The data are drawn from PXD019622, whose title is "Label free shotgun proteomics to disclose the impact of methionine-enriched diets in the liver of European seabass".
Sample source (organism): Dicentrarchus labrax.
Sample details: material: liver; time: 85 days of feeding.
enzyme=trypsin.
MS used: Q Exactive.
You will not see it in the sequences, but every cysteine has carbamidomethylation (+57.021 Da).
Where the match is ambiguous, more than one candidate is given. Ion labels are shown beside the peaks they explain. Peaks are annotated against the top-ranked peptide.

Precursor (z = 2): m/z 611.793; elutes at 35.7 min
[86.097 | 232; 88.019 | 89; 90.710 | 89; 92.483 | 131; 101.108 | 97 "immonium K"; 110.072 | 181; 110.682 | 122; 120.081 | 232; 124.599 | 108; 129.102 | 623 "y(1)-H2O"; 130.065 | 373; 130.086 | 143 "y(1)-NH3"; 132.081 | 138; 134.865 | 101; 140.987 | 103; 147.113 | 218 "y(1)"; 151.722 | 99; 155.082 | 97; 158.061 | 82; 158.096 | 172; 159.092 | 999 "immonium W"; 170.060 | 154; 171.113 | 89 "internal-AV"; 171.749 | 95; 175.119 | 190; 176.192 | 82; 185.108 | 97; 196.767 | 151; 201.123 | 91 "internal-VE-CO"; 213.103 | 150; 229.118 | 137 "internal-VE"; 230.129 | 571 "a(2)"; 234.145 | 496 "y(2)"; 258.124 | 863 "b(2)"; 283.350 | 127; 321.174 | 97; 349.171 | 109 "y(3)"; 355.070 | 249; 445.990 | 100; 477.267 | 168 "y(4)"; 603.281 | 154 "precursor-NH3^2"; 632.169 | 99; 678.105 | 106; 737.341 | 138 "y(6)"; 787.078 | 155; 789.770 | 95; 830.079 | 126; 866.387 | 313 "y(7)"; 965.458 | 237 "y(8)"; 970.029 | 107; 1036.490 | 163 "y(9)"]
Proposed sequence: WAVEEMKDSK
Confidence: 99%
Modifications: none; Elemental formula: C53H83N13O18S; Share of listed intensity explained: 55%; Source protein: Calnexin (canx, A0A8C4NQV1); Location: 125-134; Taxon: Dicentrarchus labrax; Precursor neutral mass: 1221.571 Da; Order not shown by the fragments: E5-M6